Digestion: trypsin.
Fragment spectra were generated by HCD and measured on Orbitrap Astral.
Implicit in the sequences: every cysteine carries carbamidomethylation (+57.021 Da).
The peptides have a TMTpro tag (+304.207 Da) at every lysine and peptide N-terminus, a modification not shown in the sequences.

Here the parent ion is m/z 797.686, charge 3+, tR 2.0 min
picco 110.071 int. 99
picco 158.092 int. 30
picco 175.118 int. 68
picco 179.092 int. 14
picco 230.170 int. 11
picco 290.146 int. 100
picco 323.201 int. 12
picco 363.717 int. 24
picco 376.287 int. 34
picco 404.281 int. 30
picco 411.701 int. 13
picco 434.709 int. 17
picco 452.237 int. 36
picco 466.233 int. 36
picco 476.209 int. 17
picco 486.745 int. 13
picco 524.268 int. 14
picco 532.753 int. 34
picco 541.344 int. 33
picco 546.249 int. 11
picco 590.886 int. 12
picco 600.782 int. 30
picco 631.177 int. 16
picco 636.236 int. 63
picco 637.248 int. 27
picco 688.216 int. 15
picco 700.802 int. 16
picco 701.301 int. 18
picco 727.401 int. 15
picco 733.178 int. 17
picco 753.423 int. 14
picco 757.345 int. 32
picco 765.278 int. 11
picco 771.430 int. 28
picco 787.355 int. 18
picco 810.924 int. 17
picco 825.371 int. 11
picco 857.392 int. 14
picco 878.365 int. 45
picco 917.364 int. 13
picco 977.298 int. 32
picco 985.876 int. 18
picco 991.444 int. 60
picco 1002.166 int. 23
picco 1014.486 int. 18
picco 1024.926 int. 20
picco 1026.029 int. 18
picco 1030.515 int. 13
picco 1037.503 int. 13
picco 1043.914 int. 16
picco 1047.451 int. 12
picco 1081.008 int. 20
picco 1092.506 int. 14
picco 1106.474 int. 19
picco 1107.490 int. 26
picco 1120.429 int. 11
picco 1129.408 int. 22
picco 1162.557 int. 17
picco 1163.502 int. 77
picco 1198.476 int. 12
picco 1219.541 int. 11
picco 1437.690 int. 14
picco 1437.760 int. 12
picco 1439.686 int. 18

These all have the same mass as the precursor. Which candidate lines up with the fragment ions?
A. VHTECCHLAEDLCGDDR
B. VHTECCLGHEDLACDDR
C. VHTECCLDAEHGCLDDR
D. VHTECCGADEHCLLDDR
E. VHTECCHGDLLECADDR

VHTECCHGDLLECADDR (E).

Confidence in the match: high
Ion assignments: 175.12 -> y1; 290.15 -> y2; 476.21 -> y4; 636.24 -> y5; 765.28 -> y6; 878.37 -> y7; 991.44 -> y8; 1106.47 -> y9; 1163.50 -> y10; 404.28 -> b1; 541.34 -> b2; 771.43 -> b4; 466.23 -> b5 2+; 546.25 -> b6 2+; 700.80 -> b9 2+; 757.35 -> b10 2+; 158.09 -> y1-NH3; 985.88 -> y16-NH3 2+; 753.42 -> b4-H2O; 376.29 -> a1; 110.07 -> immonium H; 701.30 -> b9 2+ 13C